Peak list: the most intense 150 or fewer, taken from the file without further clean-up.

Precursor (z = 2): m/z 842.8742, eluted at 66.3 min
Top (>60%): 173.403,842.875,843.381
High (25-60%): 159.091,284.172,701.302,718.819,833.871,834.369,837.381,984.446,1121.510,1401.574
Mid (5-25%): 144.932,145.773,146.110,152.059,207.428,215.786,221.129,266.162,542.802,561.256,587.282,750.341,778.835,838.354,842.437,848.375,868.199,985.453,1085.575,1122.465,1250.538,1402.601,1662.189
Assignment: TFWEHFSYSTDHK
Reliability: high
Modifications: none
Monoisotopic mass: 1683.7318 Da
Precursor error: +1.2 ppm
Intensity explained: 70%
Bonds covered: 8 of 12
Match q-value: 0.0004
Protein match: Cytochrome c oxidase subunit 1 (ctaD2, A0A0D8FS82)
Species: Ferrimicrobium acidiphilum
Residues whose order the peaks leave open: T1-F2, S9-D11, H12-K13
Assignments: 842.88 prec++ | 843.38 prec++ isotope | 984.45 y8 | 159.09 immonium W | 284.17 y2 | 833.87 prec-H2O++ | 837.38 y7 | 1121.51 y9 | 834.37 prec-H2O++ isotope | 1401.57 b11 | 701.30 b5 | 718.82 y11++ | 221.13 a2 | 750.34 y6 | 1250.54 y10 | 587.28 y5 | 985.45 y8 isotope | 848.38 b6 | 561.26 y9++ | 266.16 y2-H2O

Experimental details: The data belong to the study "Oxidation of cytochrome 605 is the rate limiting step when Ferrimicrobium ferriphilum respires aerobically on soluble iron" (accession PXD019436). The material is from Ferrimicrobium acidiphilum DSM 19497. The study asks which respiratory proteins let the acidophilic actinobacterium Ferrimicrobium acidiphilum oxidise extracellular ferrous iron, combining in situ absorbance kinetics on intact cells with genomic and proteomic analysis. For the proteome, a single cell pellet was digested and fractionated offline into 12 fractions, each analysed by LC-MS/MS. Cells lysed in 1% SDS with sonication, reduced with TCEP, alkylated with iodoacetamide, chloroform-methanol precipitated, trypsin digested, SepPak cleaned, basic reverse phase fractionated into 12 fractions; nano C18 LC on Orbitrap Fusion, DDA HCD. The sample: strain: DSM 19497; material: cells. Proteolysis was carried out with trypsin. Peptides were fragmented with HCD and the spectra were recorded on Orbitrap Fusion.